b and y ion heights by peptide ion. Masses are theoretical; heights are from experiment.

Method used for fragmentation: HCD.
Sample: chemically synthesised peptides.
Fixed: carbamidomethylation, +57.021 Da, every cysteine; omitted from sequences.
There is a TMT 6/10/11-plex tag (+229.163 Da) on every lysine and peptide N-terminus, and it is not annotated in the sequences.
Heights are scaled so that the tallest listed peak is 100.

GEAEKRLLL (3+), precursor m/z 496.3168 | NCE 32
132.10	10 [y1];
245.19	14 [y2];
287.19	3 [b1];
416.23	32 [b2];
436.32	100 [y5 2+];
487.29	40 [b5 2+];
514.37	3 [y4];
536.36	33 [y7 2+];
565.34	2 [b6 2+];
600.88	7 [y8 2+];
616.31	37 [b4]

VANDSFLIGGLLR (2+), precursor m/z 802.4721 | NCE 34
175.12	54 [y1];
288.20	5 [y2];
329.24	56 [b1];
400.28	26 [b2];
401.29	4 [y3];
458.31	5 [y4];
514.32	15 [b3];
515.33	20 [y5];
628.41	9 [y6];
629.35	62 [b4];
716.38	23 [b5];
741.50	9 [y7];
863.45	49 [b6];
888.57	9 [y8];
975.60	100 [y9];
976.53	61 [b7];
1089.61	24 [b8];
1090.63	23 [y10];
1146.64	10 [b9];
1203.66	25 [b10];
1204.67	34 [y11];
1275.71	89 [y12];
1316.74	14 [b11];
1429.83	21 [b12]

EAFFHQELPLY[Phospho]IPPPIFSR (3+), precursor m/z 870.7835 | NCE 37
175.12	7 [y1];
262.15	3 [y2];
358.71	3 [y6 2+];
359.21	6 [b1];
407.23	4 [y7 2+];
409.22	5 [y3];
430.25	6 [b2];
431.23	24 [b5 2+];
495.26	42 [b6 2+];
559.78	65 [b7 2+];
577.32	24 [b3];
616.32	25 [b8 2+];
619.36	9 [y5];
664.85	7 [b9 2+];
690.36	6 [y11 2+];
716.41	20 [y6];
724.39	41 [b4];
813.46	100 [y7];
842.90	3 [b11 2+];
861.45	22 [b5];
926.55	10 [y8];
989.50	5 [b6];
1118.55	20 [b7];
1169.58	10 [y9];
1231.63	10 [b8];
1379.71	25 [y11];
1492.80	3 [y12]

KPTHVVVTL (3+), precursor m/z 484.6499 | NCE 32
132.10	10 [y1];
233.15	25 [y2];
294.22	1 [b1 2+];
332.22	3 [y3];
393.27	4 [b3 2+];
461.80	100 [b4 2+];
511.33	62 [b5 2+];
560.87	43 [b6 2+];
587.43	1 [b1];
610.40	11 [b7 2+];
660.92	2 [b8 2+]

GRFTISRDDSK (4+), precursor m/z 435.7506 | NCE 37
222.15	32 [b2 2+];
287.19	7 [b1];
295.68	3 [b3 2+];
346.21	10 [b4 2+];
349.88	12 [b7 3+];
376.28	57 [y1];
388.22	27 [b8 3+];
402.75	11 [b5 2+];
426.56	88 [b9 3+];
433.24	4 [y9 3+];
446.27	15 [b6 2+];
455.58	5 [b10 3+];
463.31	100 [y2];
468.75	56 [y6 2+];
525.29	56 [y7 2+];
575.82	33 [y8 2+];
578.33	19 [y3];
581.83	6 [b8 2+];
639.34	5 [b9 2+];
649.35	15 [y9 2+];
682.86	6 [b10 2+];
693.36	16 [y4]

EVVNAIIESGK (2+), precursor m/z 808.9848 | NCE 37
359.21	100 [b1];
376.28	19 [y1];
433.30	25 [y2];
458.28	79 [b2];
520.33	51 [y3];
557.35	44 [b3];
649.37	38 [y4];
671.39	58 [b4];
742.43	71 [b5];
762.46	47 [y5];
855.51	41 [b6];
875.54	21 [y6];
946.58	16 [y7];
968.60	16 [b7];
1060.62	23 [y8];
1097.64	11 [b8];
1159.69	14 [y9];
1184.67	3 [b9];
1241.69	2 [b10];
1258.76	8 [y10]